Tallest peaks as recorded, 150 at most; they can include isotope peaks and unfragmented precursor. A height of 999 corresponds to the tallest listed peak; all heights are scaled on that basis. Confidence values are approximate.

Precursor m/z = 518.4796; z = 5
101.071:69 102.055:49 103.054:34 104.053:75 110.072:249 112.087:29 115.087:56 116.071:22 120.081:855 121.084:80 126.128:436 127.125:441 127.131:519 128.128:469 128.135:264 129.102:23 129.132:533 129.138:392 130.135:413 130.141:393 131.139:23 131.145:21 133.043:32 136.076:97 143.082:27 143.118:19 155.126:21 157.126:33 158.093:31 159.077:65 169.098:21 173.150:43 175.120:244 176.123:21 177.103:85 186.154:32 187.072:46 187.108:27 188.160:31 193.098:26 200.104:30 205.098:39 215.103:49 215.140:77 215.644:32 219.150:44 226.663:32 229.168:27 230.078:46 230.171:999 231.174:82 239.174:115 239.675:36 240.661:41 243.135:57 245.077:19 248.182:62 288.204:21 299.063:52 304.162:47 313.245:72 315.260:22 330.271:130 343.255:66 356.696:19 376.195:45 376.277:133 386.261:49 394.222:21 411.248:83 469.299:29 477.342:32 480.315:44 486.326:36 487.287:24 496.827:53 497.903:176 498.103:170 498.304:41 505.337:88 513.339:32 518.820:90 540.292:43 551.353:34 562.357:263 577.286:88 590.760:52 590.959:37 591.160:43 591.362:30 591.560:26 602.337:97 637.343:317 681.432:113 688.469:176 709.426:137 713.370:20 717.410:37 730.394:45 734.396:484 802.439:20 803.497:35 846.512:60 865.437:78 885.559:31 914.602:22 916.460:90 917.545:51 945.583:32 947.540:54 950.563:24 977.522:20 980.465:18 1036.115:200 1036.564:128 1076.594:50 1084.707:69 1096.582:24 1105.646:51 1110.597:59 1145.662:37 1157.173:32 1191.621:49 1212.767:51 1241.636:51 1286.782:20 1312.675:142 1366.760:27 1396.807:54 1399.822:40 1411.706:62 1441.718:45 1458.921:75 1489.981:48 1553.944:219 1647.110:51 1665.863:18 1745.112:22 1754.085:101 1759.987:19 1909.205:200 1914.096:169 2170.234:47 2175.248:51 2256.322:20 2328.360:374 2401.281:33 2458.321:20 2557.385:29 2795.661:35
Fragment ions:
y1 175.120
y3 411.248
y4 540.292
y5 637.343
y6 734.396
y7 865.437
y8 980.465
y12 1665.863
b2 505.337
b3 562.357
b4 709.426
y1-NH3 158.093
y3-NH3 394.222
a1 330.271
a2 477.342
a4 681.432
int(K(tmt)ED) 602.337
int(QK(tmt)ED) 730.394
immonium Q 101.071
immonium E 102.055
immonium M 104.053
immonium H 110.072
immonium R-NH3 112.087
immonium F 120.081
whole tag 230.171
reporter ion 126.128
reporter ion 127.125
reporter ion 127.131
reporter ion 128.128
reporter ion 128.135
reporter ion 129.132
reporter ion 129.138
reporter ion 130.135
reporter ion 130.141
reporter ion 131.139
reporter ion 131.145
immonium F iso1 121.084
y1 iso1 176.123
whole tag iso1 231.174
Sequences that fit:
* K(tmt)FGFVDAQK(tmt)EDMPPEHVR, 90%
* (tmt)-KFGFVDAQK(tmt)EDMPPEHVR, 5%
Too few site-determining ions to place the modification firmly.
Modifications: a TMT 6/10/11-plex tag on K1 and a TMT 6/10/11-plex tag on K9 | Calculated mass: 2587.3623 Da | Precursor mass error: -0.3 ppm | Bond coverage: 11 of 17 | Measured neutral mass: 2587.362 Da | Stretches of unproven order: K1-F2, V5-D6, A7-E10, H16-V17

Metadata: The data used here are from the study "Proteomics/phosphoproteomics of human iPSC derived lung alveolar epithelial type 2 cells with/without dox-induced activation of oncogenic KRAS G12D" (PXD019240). Organism of origin: Homo sapiens. Sample details: strain: iPSC line with NKX2-1 GFP and SFTPC tdTomato reporters; material: iPSC-derived alveolar epithelial type 2 cells; genotype: doxycycline-inducible KRAS G12D in AAVS1; extract: whole proteome; tmt mix: doxycycline vs vehicle. Cleaved with trypsin. Instrument for these spectra: Q Exactive HF-X. Charge deconvolution was applied to those fragments whose charge was readable.